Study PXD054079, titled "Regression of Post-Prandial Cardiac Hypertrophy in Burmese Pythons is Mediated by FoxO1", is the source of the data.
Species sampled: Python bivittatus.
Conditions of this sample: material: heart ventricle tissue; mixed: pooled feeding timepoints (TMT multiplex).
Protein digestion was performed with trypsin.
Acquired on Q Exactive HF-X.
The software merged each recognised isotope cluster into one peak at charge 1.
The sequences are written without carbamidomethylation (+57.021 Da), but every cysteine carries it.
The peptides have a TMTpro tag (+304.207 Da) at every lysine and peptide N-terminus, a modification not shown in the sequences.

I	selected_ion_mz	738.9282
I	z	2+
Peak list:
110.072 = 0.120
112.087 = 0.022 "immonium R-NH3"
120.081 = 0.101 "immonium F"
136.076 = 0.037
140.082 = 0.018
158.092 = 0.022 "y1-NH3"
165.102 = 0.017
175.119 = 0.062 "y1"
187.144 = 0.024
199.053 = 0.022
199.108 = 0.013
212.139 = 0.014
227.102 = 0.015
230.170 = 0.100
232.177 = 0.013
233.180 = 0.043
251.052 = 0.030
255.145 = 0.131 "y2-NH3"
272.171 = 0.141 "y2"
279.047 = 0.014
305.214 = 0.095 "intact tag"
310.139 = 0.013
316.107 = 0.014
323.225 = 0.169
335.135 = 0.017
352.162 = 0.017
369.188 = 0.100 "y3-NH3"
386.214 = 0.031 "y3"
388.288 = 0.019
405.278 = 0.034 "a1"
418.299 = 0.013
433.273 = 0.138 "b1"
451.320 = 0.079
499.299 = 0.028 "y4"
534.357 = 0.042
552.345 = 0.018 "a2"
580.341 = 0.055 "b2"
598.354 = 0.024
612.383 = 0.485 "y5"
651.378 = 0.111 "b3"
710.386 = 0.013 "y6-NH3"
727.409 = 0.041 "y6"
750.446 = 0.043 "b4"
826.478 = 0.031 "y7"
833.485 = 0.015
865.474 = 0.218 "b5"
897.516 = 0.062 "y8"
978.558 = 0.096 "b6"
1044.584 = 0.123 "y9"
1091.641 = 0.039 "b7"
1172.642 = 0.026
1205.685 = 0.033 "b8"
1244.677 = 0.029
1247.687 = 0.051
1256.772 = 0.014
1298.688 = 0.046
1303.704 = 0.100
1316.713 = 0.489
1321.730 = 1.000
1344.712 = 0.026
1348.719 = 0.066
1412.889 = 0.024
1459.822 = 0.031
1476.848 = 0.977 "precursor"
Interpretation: QFAVDLINPR (99%)
Precursor error: -0.2 ppm
Share of listed intensity explained: 54%
From protein: Integrin beta (ITGB4, A0A9F2QX09)
Order not shown by the fragments: none